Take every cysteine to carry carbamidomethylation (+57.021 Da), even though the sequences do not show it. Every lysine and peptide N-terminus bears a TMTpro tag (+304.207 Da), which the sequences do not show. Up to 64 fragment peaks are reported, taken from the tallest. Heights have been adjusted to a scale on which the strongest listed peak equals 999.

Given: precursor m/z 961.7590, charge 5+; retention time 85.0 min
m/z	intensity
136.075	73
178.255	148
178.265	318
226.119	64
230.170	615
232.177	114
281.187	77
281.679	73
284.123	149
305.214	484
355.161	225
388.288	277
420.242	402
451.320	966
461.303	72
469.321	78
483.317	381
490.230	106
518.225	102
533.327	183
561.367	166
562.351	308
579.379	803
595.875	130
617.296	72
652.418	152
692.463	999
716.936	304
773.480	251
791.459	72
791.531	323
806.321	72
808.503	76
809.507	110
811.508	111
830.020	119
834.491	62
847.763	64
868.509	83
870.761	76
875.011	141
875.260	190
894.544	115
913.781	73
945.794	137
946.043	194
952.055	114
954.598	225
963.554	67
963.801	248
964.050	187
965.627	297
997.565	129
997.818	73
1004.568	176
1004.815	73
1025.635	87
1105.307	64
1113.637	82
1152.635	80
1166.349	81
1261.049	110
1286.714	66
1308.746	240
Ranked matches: {"DIKPQLELIEDEEKLKETQPGEAYVIQK": "near certain"}
Theoretical neutral mass: 4803.7592 Da
Precursor mass error: -0.1 ppm
Share of listed intensity explained: 64%
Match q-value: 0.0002
Protein match: Microtubule-associated protein 1B (Map1b, P14873)
Residues: 850-877
Neutral mass: 4803.759 Da
Peak assignments:
136.075	73	imm Y
178.255	148	?
178.265	318	?
226.119	64	int(PQ)
230.170	615	?
232.177	114	?
281.187	77	?
281.679	73	y2-NH3++
284.123	149	int(PGE)
305.214	484	intact tag
355.161	225	int(PGEA)
388.288	277	?
420.242	402	b1
451.320	966	y1
461.303	72	?
469.321	78	?
483.317	381	b3++
490.230	106	?
518.225	102	int(PGEAY)
533.327	183	b2
561.367	166	y2-H2O
562.351	308	y2-NH3
579.379	803	y2
595.875	130	b5++
617.296	72	int(PGEAYV)
652.418	152	b6++
692.463	999	y3
716.936	304	b7++
773.480	251	b8++
791.459	72	int(KETQ)
791.531	323	y4
806.321	72	?
808.503	76	?
809.507	110	?
811.508	111	?
830.020	119	b9++
834.491	62	?
847.763	64	?
868.509	83	?
870.761	76	?
875.011	141	?
875.260	190	?
894.544	115	b10++
913.781	73	?
945.794	137	?
946.043	194	?
952.055	114	b11++
954.598	225	y5
963.554	67	?
963.801	248	?
964.050	187	?
965.627	297	b3
997.565	129	?
997.818	73	?
1004.568	176	?
1004.815	73	?
1025.635	87	y6
1105.307	64	?
1113.637	82	?
1152.635	80	?
1166.349	81	b19+++
1261.049	110	?
1286.714	66	?
1308.746	240	y9

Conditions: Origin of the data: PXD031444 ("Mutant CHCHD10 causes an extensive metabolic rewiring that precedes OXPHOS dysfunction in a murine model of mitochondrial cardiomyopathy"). Taxon: Mus musculus. Recorded for this sample: material: heart. Digestion protease: trypsin. Instrument = Orbitrap Fusion Lumos; fragmentation = HCD.